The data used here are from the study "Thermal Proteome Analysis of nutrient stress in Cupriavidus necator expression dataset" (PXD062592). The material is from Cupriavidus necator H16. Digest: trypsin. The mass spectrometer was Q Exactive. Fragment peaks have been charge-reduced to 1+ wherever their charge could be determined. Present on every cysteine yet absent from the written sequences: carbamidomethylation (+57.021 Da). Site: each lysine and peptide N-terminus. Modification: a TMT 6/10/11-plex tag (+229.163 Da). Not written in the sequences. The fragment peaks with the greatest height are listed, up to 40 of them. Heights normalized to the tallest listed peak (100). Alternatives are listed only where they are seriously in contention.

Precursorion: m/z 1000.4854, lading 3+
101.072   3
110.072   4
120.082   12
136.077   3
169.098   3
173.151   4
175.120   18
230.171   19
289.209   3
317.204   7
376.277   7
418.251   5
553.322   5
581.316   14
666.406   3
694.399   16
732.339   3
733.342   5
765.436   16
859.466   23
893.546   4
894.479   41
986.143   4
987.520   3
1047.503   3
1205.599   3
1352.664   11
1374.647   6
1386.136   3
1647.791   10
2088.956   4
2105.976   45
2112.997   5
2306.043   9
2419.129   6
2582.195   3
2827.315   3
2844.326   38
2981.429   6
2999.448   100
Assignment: STYIAEPPFFQDFSMQPAATSASVR + a sodium ion in place of a proton (+21.982 Da) (site open), probability 0.40; another sequence or form, probability 0.60
Precursor neutral mass: 2998.434 Da
Identified fragments: {"101.072": "Q immonium", "120.082": "F immonium", "136.077": "Y immonium", "169.098": "internal PA", "175.120": "y1", "230.171": "cleaved tag", "289.209": "a1", "317.204": "b1", "418.251": "b2", "553.322": "a3", "581.316": "b3", "666.406": "a4", "694.399": "b4", "765.436": "b5", "859.466": "y9", "894.479": "b6", "987.520": "y10", "1205.599": "y12", "1352.664": "y13", "1647.791": "b12", "2088.956": "y19-NH3", "2105.976": "y19", "2306.043": "y21", "2419.129": "y22", "2582.195": "y23", "2999.448": "prec"}